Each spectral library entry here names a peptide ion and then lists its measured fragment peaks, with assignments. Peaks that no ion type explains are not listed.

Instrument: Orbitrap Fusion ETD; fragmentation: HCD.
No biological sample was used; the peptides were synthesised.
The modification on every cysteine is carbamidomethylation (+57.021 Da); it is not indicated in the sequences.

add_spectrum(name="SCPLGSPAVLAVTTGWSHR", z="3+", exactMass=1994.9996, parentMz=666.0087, moz=[110.071,157.097,173.128,175.118,183.149,185.092,201.123,211.144,220.074,248.070,268.165,355.197,399.214,422.707,523.288,583.651,585.285,642.308,697.882,698.380,741.393,741.897,743.359,769.903,770.411,826.447,844.406,865.966,866.471,874.975,943.472,1014.512,1127.598,1226.664,1394.750], int=[79,75,59,95,310,36,74,169,195,613,167,311,113,68,84,271,76,210,217,233,71,86,278,238,271,98,552,83,108,1000,347,432,347,68,253], label=["imm H","internal-SP-CO","internal-VT-CO","y1","internal-PL-CO","internal-SP","internal-VT","internal-PL","a2","b2","internal-PLG","internal-PLGS","y3","y7++","internal-PLGSPA","y17+++","y4","y5","y13++","y13++ 13C","y14++","y14++ 13C","y6","y15++","y15++ 13C","y16++","y7","y17-H2O++","y17-NH3++","y17++","y8","y9","y10","y11","y13"])
Probability: 99%

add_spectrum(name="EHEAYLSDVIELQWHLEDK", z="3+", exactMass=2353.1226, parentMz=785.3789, moz=[110.071,129.102,130.087,136.076,147.113,159.092,201.123,215.139,242.149,243.134,249.098,262.140,267.108,373.172,378.140,391.182,396.149,449.179,467.187,504.266,579.278,612.245,630.251,641.325,725.324,743.335,779.381,827.403,862.938,927.381,937.454,938.440,944.477,945.394,955.467,956.456,1026.457,1044.464,1068.553,1179.586,1197.587,1310.672,1311.693], int=[361,340,232,258,373,195,326,139,114,287,774,503,955,229,322,234,472,476,395,491,116,340,500,699,135,377,286,969,124,438,118,383,114,854,423,242,255,1000,635,236,841,370,184], label=["imm H","y1-H2O","y1-NH3","imm Y","y1","imm W","internal-LS","internal-IE-CO","internal-LQ","internal-IE","b2-H2O","y2","b2","y3-H2O","b3-H2O","y3","b3","b4-H2O","b4","y4","b10++","b5-H2O","b5","y5","b6-H2O","b6","prec-H2O+++","y6","y14++","b8-H2O","y7-H2O","y7-NH3","y15++","b8","y7","y7 13C","b9-H2O","b9","y8","y9-H2O","y9","y10","y10 13C"])
Probability: 99%